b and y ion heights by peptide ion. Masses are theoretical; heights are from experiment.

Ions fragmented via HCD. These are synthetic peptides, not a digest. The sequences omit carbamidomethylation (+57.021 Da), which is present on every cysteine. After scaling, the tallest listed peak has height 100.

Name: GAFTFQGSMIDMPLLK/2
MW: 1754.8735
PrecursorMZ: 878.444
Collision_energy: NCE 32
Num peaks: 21
129.0659 4 b2
147.1128 12 y1
260.1969 19 y2
276.1343 42 b3
373.2809 4 y3
377.1819 36 b4
470.3337 100 y4
524.2504 8 b5
601.3742 41 y5
616.8225 1 y11++
652.3090 4 b6
709.3304 2 b7
716.4011 23 y6
814.4147 1 y14++
829.4852 16 y7
960.5257 13 y8
1047.5577 14 y9
1104.5792 63 y10
1232.6377 20 y11
1379.7062 14 y12
1480.7538 4 y13

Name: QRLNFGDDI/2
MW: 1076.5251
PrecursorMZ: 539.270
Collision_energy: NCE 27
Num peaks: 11
132.1019 54 y1
247.1288 32 y2
285.1670 12 b2
398.2510 5 b3
416.2090 6 b7++
473.7225 19 b8++
512.2939 28 b4
659.3624 22 b5
716.3839 18 b6
831.4108 53 b7
946.4377 100 b8

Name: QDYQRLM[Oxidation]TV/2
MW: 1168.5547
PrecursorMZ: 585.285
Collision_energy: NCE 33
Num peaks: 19
118.0863 37 y1
219.1339 98 y2
244.0928 61 b2
346.1616 4 b5++
366.1693 12 y3
402.7036 5 b6++
407.1561 30 b3
463.7419 14 y7++
476.2213 9 b7++
479.2534 2 y4
526.7451 32 b8++
635.3545 72 y5
691.3158 30 b5
763.4131 74 y6
804.3999 19 b6
926.4764 100 y7
951.4353 23 b7
1041.5034 47 y8
1052.4829 4 b8